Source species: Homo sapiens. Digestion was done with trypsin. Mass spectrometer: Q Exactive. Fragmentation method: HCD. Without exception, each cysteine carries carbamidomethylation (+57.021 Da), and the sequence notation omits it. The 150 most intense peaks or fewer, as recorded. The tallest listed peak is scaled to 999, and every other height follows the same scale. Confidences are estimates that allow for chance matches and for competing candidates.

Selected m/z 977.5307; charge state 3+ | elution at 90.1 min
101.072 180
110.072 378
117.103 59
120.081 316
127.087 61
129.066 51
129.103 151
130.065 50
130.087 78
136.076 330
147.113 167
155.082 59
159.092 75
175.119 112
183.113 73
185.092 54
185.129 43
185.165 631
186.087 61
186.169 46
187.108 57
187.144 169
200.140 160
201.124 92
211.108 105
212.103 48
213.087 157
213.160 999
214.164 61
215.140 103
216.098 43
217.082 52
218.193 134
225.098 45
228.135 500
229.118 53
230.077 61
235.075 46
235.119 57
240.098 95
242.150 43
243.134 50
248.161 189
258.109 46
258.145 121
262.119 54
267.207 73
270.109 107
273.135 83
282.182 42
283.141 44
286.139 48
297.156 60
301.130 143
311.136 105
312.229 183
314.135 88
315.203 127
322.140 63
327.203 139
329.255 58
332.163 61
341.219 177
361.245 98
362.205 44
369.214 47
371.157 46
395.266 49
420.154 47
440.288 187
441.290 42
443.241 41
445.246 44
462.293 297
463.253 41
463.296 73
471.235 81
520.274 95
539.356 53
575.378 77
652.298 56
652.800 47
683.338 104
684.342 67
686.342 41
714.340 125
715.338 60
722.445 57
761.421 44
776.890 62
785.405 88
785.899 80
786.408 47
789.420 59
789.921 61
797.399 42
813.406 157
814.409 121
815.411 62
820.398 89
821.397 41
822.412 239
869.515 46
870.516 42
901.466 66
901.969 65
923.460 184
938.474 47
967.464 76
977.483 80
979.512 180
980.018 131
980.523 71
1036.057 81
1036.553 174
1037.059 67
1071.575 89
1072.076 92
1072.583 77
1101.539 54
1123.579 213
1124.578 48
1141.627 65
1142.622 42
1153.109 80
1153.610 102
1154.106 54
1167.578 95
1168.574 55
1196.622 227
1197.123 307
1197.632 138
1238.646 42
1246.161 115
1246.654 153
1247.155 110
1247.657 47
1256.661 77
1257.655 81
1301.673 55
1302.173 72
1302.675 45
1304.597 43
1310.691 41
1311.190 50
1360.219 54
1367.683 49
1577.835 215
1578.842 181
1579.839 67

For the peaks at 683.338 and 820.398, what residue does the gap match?
Measured gap 137.060 versus residue mass 137.059: a match to histidine (H).

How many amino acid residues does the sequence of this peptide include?
Residue count: 27.

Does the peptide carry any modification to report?
No, there is none to report.

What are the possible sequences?
VLVQVSYAIGVSHPLSISIFHYGTSQK [99%]

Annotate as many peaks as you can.
101.072 is Q immonium, 110.072 is H immonium, 120.081 is F immonium, 129.103 is y1-18, 130.087 is y1-17, 136.076 is Y immonium, 147.113 is y1, 183.113 is internal LS-18, 185.129 is internal AI, 185.165 is a2, 186.169 is a2 iso1, 187.108 is internal VS, 200.140 is internal VQ-28, 201.124 is internal LS, 213.160 is b2, 214.164 is b2 iso1, 216.098 is internal SQ, 225.098 is internal SH, 228.135 is internal VQ, 235.119 is internal HP, 242.150 is internal AIG, 258.145 is y2-17, 273.135 is internal HY-28, 301.130 is internal HY, 312.229 is b3, 322.140 is internal SYA, 327.203 is internal VQV, 341.219 is internal LVQ, 362.205 is y3, 440.288 is b4, 441.290 is b4 iso1, 445.246 is y4-18, 463.253 is y4, 520.274 is y5, 539.356 is b5, 683.338 is y6, 684.342 is y6 iso1, 789.420 is y14^2, 789.921 is y14^2 iso1, 820.398 is y7, 821.397 is y7 iso1, 901.466 is y16^2, 901.969 is y16^2 iso1, 967.464 is y8, 979.512 is y18^2, 980.018 is y18^2 iso1, 980.523 is y18^2 iso2, 1036.057 is y19^2, 1036.553 is y19^2 iso1, 1037.059 is y19^2 iso2, 1071.575 is y20^2, 1072.076 is y20^2 iso1, 1072.583 is y20^2 iso2, 1153.109 is y21^2, 1153.610 is y21^2 iso1, 1154.106 is y21^2 iso2, 1167.578 is y10, 1168.574 is y10 iso1, 1196.622 is y22^2, 1197.123 is y22^2 iso1, 1197.632 is y22^2 iso2, 1246.161 is y23^2, 1246.654 is y23^2 iso1, 1247.155 is y23^2 iso2, 1247.657 is y23^2 iso3, 1301.673 is y24-17^2, 1302.173 is y24-17^2 iso1, 1302.675 is y24-17^2 iso2, 1577.835 is y14, 1578.842 is y14 iso1, 1579.839 is y14 iso2

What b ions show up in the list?
b2, b3, b4 and b5.